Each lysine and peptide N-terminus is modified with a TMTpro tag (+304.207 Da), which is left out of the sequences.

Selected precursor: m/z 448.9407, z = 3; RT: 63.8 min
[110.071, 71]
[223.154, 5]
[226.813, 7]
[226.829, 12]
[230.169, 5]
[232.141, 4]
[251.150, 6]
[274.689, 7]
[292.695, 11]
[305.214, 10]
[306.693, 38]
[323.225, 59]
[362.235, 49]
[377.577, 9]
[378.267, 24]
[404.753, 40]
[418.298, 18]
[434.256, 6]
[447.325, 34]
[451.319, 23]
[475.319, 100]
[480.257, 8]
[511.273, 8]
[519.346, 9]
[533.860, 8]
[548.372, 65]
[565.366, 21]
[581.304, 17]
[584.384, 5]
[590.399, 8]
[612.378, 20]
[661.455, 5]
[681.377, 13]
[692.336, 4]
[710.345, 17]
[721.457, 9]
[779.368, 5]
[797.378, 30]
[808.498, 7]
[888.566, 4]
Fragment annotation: y4 at 511.27 | y6 +GL at 681.38 | b1 +L at 418.30 | b2 +F at 565.37 | b4 +VG at 721.46 | H immonium at 110.07 | tag ion at 305.21
Candidate: LFVGLQHAR
Reliability: confident
Modified residues: only the fixed ones; Bonds covered: 5 of 8; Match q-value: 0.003; Neutral mass: 1343.800 Da; Stretches of unproven order: Q6-R9

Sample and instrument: The enzyme used for digestion was trypsin. The measurements were made on Orbitrap Fusion Lumos.